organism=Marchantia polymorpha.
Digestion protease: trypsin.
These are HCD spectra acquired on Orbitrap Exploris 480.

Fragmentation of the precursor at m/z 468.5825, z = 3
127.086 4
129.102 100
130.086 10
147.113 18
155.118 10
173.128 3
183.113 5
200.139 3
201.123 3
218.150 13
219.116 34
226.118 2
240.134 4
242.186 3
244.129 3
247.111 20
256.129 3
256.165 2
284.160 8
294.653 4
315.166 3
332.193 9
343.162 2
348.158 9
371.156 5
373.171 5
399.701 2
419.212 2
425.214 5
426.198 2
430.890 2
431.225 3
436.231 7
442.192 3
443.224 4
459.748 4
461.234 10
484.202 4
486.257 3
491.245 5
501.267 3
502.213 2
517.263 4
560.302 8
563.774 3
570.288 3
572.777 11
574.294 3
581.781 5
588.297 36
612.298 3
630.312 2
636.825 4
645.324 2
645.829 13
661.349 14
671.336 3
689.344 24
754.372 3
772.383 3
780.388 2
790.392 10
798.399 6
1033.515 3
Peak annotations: y1+ = 147.113, y2+ = 218.150, y3+ = 332.193, y4+ = 461.234, y5+ = 560.302, y6+ = 661.349, y7+ = 790.392, y8++ = 459.748, y9+ = 1033.515, y9++ = 517.263, y10++ = 581.781, y11++ = 645.829, y11+++ = 430.890, b2+ = 242.186, b4+ = 486.257, y1-H2O+ = 129.102, y1-NH3+ = 130.086, y2-H2O+ = 200.139, y2-NH3+ = 201.123, y3-NH3+ = 315.166, y4-H2O+ = 443.224, y7-H2O+ = 772.383, y10-H2O++ = 572.777, y11-H2O++ = 636.825, int VEN = 343.162, int KED = 373.171, int KEDK = 501.267, int EDKE = 502.213, y11+++ iso1 = 431.225
Possible identities:
- LKEDKETVENAK (99%)
Modifications: none
Monoisotopic mass: 1402.7304 Da
Error: -3.3 ppm
Backbone bonds with an ion: 11 of 11
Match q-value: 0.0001